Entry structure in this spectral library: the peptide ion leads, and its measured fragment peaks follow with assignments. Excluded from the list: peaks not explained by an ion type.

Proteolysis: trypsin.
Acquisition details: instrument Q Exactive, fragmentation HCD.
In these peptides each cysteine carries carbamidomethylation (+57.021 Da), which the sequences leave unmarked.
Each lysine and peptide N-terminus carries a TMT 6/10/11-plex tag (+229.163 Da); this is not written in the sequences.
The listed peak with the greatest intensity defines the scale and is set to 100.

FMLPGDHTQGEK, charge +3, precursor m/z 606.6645
101.073; 5 Q immonium | 110.073; 100 H immonium | 120.082; 39 F immonium | 230.173; 73 intact tag | 270.111; 10 internal PGD | 349.247; 6 a1 | 376.280; 29 y1 | 377.242; 19 b1 | 407.172; 5 internal PGDH | 455.755; 5 y6-H2O^2
480.290; 5 a2 | 508.285; 35 b2 | 514.272; 11 b7^2 | 555.792; 8 b8-H2O^2 | 562.346; 31 y3 | 593.374; 7 a3 | 599.314; 5 y9^2 | 621.370; 42 b3 | 673.376; 12 y4-NH3 | 690.406; 13 y4
775.442; 5 b5 | 791.454; 15 y5 | 890.473; 44 b6
Certainty: 99%

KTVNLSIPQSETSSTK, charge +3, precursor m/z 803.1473
198.126; 8 internal PQ-CO | 226.121; 31 internal PQ | 230.173; 39 intact tag | 313.154; 9 internal PQS | 376.280; 23 y1 | 451.302; 45 b4^2 | 477.327; 15 y2 | 507.844; 33 b5^2 | 539.786; 8 y8-H2O^2 | 542.355; 56 b6-H2O^2
551.361; 100 b6^2 | 564.360; 9 y3 | 588.314; 11 y9-H2O^2 | 597.321; 10 y9^2 | 598.898; 12 b7-H2O^2 | 607.904; 20 b7^2 | 651.395; 24 y4 | 752.443; 21 y5 | 863.473; 10 y6-H2O | 881.486; 9 y6
901.598; 9 b4 | 968.518; 35 y7 | 1014.677; 9 b5 | 1083.699; 11 b6-H2O | 1101.712; 29 b6 | 1193.634; 70 y9 | 1214.796; 10 b7
Certainty: 99%

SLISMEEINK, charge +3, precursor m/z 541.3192
102.056; 38 E immonium | 104.054; 36 M immonium | 191.087; 5 internal SM-CO | 219.082; 5 internal SM | 230.172; 67 intact tag | 241.084; 8 internal EE-H2O | 259.095; 7 internal EE | 289.210; 5 a1 | 317.205; 28 b1 | 376.280; 49 y1
402.296; 16 a2 | 430.291; 55 b2 | 473.298; 17 y2-NH3 | 490.324; 100 y2 | 515.382; 10 a3 | 543.376; 47 b3 | 602.414; 6 a4 | 603.409; 31 y3 | 612.397; 41 b4-H2O | 630.409; 78 b4
714.440; 4 y4-H2O | 732.453; 13 y4 | 743.438; 13 b5-H2O | 761.451; 21 b5 | 862.498; 10 a6 | 890.495; 28 b6 | 991.541; 6 a7 | 1019.537; 16 b7
Certainty: 99%

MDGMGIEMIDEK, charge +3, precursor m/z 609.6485
102.056; 35 E immonium | 104.054; 31 M immonium | 230.173; 78 intact tag | 245.079; 15 internal DE | 376.279; 57 y1 | 476.242; 20 b2 | 487.313; 29 y2-H2O | 505.324; 43 y2 | 533.264; 21 b3 | 602.341; 8 y3-H2O
620.353; 65 y3 | 664.305; 23 b4 | 721.327; 100 b5 | 733.435; 22 y4 | 806.416; 15 a6 | 834.413; 31 b6 | 935.466; 9 a7 | 963.456; 45 b7 | 1094.499; 11 b8
Certainty: 99%

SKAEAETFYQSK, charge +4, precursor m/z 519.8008
101.072; 7 Q immonium | 102.056; 3 E immonium | 120.082; 78 F immonium | 136.077; 100 Y immonium | 230.172; 21 intact tag | 232.160; 3 y2^2 | 287.184; 6 y3-H2O^2 | 292.132; 3 internal YQ | 373.255; 5 b3^2 | 376.279; 26 y1
437.777; 33 b4^2 | 463.312; 60 y2 | 473.296; 25 b5^2 | 537.818; 73 b6^2 | 573.362; 4 y3-H2O | 574.345; 37 y3-NH3 | 579.337; 45 b7-H2O^2 | 588.342; 53 b7^2 | 591.371; 21 y3 | 652.872; 5 b8-H2O^2
661.877; 11 b8^2 | 754.436; 6 y4 | 1074.628; 4 b6
Certainty: 99%